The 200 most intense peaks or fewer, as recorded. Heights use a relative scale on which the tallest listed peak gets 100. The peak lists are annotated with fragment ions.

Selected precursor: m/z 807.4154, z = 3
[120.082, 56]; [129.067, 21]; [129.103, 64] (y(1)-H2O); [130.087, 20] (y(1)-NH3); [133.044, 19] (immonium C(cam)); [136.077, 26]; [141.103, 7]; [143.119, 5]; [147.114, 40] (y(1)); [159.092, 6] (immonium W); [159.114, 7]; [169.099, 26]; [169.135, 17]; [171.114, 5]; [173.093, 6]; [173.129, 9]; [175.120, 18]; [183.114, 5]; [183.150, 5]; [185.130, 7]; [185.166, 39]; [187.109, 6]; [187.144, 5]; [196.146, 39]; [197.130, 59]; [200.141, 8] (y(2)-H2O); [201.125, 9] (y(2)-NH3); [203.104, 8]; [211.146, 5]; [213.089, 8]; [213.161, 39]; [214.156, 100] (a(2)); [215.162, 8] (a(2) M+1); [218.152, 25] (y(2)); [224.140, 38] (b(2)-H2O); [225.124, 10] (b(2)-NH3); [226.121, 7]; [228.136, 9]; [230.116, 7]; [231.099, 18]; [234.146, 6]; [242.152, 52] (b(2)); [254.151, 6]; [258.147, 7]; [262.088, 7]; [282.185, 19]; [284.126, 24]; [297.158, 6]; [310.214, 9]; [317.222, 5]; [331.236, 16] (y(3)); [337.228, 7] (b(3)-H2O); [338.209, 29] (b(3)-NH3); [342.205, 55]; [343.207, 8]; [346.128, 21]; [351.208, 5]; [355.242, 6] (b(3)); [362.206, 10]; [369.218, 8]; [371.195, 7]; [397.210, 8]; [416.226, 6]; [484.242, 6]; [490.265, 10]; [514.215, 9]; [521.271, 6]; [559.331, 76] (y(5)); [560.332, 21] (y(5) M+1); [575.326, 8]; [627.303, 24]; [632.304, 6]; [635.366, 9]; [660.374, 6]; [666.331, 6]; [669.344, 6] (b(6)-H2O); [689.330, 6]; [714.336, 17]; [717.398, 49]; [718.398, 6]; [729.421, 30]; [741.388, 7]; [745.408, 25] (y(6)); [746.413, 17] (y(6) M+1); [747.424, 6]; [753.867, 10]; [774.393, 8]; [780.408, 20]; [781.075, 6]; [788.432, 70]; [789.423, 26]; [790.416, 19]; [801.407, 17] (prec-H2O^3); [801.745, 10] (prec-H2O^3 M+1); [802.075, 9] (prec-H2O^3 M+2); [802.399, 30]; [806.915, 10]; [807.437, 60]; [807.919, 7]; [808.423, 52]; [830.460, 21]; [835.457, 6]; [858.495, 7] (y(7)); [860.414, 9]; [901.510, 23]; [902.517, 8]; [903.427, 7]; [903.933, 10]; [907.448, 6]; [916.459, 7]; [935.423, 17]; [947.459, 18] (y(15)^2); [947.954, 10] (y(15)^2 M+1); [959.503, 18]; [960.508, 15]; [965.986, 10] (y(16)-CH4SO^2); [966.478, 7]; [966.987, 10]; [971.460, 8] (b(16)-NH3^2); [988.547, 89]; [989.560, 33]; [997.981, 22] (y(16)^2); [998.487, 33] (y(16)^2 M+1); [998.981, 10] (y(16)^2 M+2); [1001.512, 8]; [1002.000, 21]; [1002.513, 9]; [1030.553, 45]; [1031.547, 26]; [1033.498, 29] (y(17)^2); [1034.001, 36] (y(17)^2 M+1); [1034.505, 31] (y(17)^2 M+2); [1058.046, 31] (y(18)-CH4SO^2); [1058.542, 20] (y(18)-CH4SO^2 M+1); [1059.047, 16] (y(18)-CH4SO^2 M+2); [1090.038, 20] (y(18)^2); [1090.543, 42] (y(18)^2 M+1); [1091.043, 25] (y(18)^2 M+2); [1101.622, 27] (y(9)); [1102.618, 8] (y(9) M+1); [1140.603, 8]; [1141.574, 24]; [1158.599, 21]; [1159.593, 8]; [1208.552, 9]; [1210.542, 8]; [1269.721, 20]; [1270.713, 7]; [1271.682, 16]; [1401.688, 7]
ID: QIIATC[+57.0215]M[+15.9949]NDQKDKLWPMLAK - almost certain
Modifications: carbamidomethylation on C6 and oxidation on M7 | Monoisotopic mass: 2419.2062 Da | Observed mass: 2419.224 Da | Order not shown by the fragments: Q1-I2, C6-K11, D12-K13, P16-M17

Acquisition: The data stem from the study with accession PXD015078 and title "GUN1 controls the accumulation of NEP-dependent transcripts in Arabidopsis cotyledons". Sample origin: Arabidopsis thaliana. Conditions of this sample: strain: Col-0; genotype: wild type; material: seedlings (cotyledons); treatment: lincomycin; time: 6 days after sowing; extract: soluble protein fraction. Digest: trypsin. Data were collected on Q Exactive.